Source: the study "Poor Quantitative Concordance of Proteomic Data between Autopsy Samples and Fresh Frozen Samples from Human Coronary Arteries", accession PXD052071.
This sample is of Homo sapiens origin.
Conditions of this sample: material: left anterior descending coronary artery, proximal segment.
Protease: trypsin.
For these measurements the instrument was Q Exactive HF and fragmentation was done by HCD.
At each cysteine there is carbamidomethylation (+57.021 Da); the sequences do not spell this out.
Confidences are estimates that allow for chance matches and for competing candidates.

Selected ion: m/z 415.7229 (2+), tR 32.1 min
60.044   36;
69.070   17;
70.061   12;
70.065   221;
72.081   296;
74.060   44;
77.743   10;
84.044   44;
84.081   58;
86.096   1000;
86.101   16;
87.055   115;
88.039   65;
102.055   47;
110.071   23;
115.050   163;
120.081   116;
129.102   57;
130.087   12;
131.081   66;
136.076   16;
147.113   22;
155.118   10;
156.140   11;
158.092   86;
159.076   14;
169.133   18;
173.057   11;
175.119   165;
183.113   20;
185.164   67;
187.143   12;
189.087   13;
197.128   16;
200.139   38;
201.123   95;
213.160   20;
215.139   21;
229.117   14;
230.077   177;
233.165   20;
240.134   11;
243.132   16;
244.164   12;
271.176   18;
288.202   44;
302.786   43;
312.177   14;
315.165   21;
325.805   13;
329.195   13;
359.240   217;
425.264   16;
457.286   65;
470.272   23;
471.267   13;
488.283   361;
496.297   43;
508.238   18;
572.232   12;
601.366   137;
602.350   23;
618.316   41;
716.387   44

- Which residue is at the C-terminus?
  R, that is, arginine.

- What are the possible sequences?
  NDLAELR 0.95

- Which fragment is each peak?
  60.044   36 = unassigned;
69.070   17 = unassigned;
70.061   12 = unassigned;
70.065   221 = unassigned;
72.081   296 = unassigned;
74.060   44 = unassigned;
77.743   10 = unassigned;
84.044   44 = immonium E-18;
84.081   58 = unassigned;
86.096   1000 = immonium L/I;
86.101   16 = unassigned;
87.055   115 = a1;
88.039   65 = immonium D;
102.055   47 = immonium E;
110.071   23 = unassigned;
115.050   163 = unassigned;
120.081   116 = unassigned;
129.102   57 = unassigned;
130.087   12 = unassigned;
131.081   66 = unassigned;
136.076   16 = unassigned;
147.113   22 = unassigned;
155.118   10 = unassigned;
156.140   11 = unassigned;
158.092   86 = y1-17;
159.076   14 = unassigned;
169.133   18 = unassigned;
173.057   11 = unassigned;
175.119   165 = y1;
183.113   20 = unassigned;
185.164   67 = unassigned;
187.143   12 = unassigned;
189.087   13 = unassigned;
197.128   16 = unassigned;
200.139   38 = unassigned;
201.123   95 = internal-DL-28;
213.160   20 = unassigned;
215.139   21 = internal-EL-28;
229.117   14 = internal-DL;
230.077   177 = b2;
233.165   20 = unassigned;
240.134   11 = unassigned;
243.132   16 = internal-EL;
244.164   12 = unassigned;
271.176   18 = y2-17;
288.202   44 = y2;
302.786   43 = unassigned;
312.177   14 = unassigned;
315.165   21 = a3;
325.805   13 = unassigned;
329.195   13 = unassigned;
359.240   217 = unassigned;
425.264   16 = unassigned;
457.286   65 = unassigned;
470.272   23 = y4-18;
471.267   13 = unassigned;
488.283   361 = y4;
496.297   43 = unassigned;
508.238   18 = unassigned;
572.232   12 = unassigned;
601.366   137 = y5;
602.350   23 = unassigned;
618.316   41 = unassigned;
716.387   44 = y6

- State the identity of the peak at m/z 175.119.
  Peak at m/z 175.119, assigned y1: the last residue (R), charge 1+.

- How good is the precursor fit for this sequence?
  Calc. m/z 415.7220, error +2.2 ppm.

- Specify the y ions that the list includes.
  y1, y2, y4, y5 and y6.

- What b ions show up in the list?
  b2.